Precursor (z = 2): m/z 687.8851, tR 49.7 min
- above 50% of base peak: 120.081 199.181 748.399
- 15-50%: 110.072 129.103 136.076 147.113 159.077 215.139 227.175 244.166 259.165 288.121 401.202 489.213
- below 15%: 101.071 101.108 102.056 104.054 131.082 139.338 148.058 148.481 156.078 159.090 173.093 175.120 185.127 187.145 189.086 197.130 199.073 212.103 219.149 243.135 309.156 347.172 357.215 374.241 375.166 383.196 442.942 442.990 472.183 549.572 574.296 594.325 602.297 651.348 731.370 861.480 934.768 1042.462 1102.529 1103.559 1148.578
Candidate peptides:
1) IITGEIPGGYNLK, 99%
Precursor mass error: +0.1 ppm
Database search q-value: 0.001
Precursor neutral mass: 1373.756 Da
Annotated peaks:
ion	m/z
immonium K	101.108
immonium E	102.056
y1-H2O	129.103
immonium Y	136.076
y1	147.113
a2	199.181
int. PGG	212.103
b2	227.175
int. TGE	288.121
y3-NH3	357.215
y3	374.241
int. PGGY	375.166
int. ITGE	401.202
int. PGGYN	489.213
y5	594.325
int. PGGYNL	602.297
y6	651.348
y7-NH3	731.370
y7	748.399
y8	861.480

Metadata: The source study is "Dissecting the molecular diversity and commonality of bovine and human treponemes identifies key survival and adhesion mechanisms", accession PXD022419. Experimental condition: material: cell pellet. Digest: trypsin. Instrument = Q Exactive.